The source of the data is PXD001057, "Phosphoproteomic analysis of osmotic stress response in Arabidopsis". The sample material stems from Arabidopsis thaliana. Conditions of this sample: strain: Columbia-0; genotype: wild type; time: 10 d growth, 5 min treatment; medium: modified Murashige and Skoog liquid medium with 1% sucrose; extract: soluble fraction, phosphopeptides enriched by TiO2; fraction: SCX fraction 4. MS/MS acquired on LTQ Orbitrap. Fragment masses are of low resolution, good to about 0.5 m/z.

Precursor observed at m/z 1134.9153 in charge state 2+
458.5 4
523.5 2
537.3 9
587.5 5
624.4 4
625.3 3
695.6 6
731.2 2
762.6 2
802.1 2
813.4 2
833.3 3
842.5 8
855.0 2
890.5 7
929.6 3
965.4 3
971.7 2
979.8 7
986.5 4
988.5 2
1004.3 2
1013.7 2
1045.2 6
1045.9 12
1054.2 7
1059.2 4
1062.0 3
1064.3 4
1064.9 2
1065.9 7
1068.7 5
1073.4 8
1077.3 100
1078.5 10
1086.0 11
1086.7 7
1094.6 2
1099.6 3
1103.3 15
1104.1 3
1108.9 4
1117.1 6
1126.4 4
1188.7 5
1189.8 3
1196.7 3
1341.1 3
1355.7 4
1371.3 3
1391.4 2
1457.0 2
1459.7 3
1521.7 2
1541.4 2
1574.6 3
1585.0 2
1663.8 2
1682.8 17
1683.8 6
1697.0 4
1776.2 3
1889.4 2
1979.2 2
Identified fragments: 537.3 is y5, 624.4 is y6 +S, 695.6 is y7 +A, 842.5 is y8 +M[Oxidation], 929.6 is y9 +S, 986.5 is y10 +G, 1188.7 is y12 +DS, 1355.7 is y13 +S[Phospho], 1682.8 is y16 +PET, 458.5 is b3 +FYM[Oxidation], 587.5 is b4 +E, 813.4 is b6 +PE, 1196.7 is b9 +TS[Phospho]D, 1574.6 is b13, 1086.0 is p-H3PO4^2+, 1189.8 is y12 isotope, 1683.8 is y16 isotope
Best match: FYM[Oxidation]EPETS[Phospho]DSGSM[Oxidation]ASGSM[Oxidation]AR
Match confidence: 80%
Not ruled out: FYM[Oxidation]EPET[Phospho]SDSGSM[Oxidation]ASGSM[Oxidation]AR 15%